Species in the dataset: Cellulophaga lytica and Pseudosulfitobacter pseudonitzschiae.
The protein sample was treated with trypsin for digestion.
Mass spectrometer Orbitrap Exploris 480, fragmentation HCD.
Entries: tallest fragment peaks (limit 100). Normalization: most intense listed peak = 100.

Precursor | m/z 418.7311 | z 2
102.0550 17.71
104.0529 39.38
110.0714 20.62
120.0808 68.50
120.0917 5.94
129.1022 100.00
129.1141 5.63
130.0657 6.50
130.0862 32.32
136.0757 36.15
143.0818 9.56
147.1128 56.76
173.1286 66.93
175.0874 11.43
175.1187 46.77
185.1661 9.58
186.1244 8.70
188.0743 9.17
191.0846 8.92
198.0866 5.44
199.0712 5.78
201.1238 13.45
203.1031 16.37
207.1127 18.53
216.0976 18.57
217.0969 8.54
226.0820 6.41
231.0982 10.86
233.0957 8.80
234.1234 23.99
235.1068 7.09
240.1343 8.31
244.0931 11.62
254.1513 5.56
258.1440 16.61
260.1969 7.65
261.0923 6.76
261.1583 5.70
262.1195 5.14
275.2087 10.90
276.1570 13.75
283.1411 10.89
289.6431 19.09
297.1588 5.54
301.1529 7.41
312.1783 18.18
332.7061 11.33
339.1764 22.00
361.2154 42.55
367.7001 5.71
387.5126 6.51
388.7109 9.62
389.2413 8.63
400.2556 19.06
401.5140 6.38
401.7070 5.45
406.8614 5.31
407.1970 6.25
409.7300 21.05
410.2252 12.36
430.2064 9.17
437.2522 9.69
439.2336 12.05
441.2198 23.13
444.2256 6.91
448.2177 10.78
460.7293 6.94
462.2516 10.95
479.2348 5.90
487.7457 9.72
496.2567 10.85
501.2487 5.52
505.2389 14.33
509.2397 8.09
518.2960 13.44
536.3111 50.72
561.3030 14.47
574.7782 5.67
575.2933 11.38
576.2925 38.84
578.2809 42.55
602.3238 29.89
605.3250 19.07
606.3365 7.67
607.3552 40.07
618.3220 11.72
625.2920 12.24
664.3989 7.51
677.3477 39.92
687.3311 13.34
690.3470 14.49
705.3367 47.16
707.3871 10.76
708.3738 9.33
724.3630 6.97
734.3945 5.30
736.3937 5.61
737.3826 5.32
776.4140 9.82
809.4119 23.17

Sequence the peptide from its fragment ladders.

The 2+ precursor ion, m/z 418.7311, has neutral mass 835.448 Da.

y series, C-terminal end first, starting from the mass of water plus a proton (19.018):
y1 147.1128: +128.0950 = K
y2 276.1570: +129.0442 = E
y3 389.2413: +113.0843 = L/I
y4 536.3111: +147.0698 = F
y5 664.3989: +128.0878 = K
Gap between the last y ion and the whole peptide (MH+): 172.06 = a gap consistent with D + G

Here is the b series, read from the N-terminus and starting from a proton (1.007):
b 301.1529: +300.1456 = an unread stretch
b 448.2177: +147.0648 = F
b 561.3030: +113.0853 = L/I
b 690.3470: +129.0440 = E
Difference between MH+ less water and the last b ion: 128.10 = K

So far the sequence reads <172.06>KFLEK, with masses in place of the unread parts. L = Leu or Ile.

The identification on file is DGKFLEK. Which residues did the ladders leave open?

172.06: DG, 172.048 by calculation
Total: 835.444 Da calculated, 835.448 Da from the precursor.

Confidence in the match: firm, 99%
Peak labels: 102.0550 [Imm-E]; 120.0808 [Imm-F]; 129.1022 [y1-18]; 130.0862 [y1-17]; 147.1128 [y1]; 216.0976 [b4-17^2]; 258.1440 [y2-18]; 276.1570 [y2]; 283.1411 [b3-18]; 301.1529 [b3]; 332.7061 [y5^2]; 361.2154 [y6^2]; 389.2413 [y3]; 409.7300 [precursor-18^2]; 430.2064 [b4-18]; 448.2177 [b4]; 518.2960 [y4-18]; 536.3111 [y4]; 561.3030 [b5]; 664.3989 [y5]; 690.3470 [b6]